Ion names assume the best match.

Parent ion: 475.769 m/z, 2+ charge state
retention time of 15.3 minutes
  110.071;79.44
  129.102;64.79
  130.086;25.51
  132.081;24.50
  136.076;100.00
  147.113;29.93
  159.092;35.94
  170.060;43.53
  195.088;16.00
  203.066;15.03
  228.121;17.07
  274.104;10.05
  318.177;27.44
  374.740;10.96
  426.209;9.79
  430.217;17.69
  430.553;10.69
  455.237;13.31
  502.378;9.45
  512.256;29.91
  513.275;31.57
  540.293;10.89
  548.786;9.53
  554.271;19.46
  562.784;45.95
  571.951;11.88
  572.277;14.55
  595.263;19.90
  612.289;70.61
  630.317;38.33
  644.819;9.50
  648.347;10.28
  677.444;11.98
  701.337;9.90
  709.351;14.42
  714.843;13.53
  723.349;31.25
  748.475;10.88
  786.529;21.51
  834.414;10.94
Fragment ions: 129.102 = y1-H2O, 130.086 = y1-NH3, 147.113 = y1, 203.066 = b2, 274.104 = b3, 374.740 = y7 2+, 677.444 = y6, 748.475 = y7
Assignment: SDAFKALAK
Assignment confidence: good
Alternatives: none close
Modifications: none; Elemental formula: C43H71N11O13; Theoretical neutral mass: 949.5233 Da; Bonds covered: 3 of 8; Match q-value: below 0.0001; Protein's organism: Akkermansia muciniphila; Precursor neutral mass: 949.523 Da
Further peaks fit a co-eluting peptide: WGRPDLRENYTGHGNK (4+), giving 318.177 = y3, 455.237 = y4, 512.256 = y5, 612.289 = b5

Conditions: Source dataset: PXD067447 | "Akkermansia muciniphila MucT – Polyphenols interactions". Sampled organism(s): Akkermansia muciniphila ATCC BAA-835. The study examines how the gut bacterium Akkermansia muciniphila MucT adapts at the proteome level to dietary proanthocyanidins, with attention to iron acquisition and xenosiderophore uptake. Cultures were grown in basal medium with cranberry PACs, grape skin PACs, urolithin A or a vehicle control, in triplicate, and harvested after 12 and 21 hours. The sample: strain: MucT (ATCC BAA-835); material: cells; medium: basal medium; treatment: vehicle control; time: 12 h. Digest: trypsin. Acquisition details: instrument Orbitrap Exploris 480, fragmentation HCD.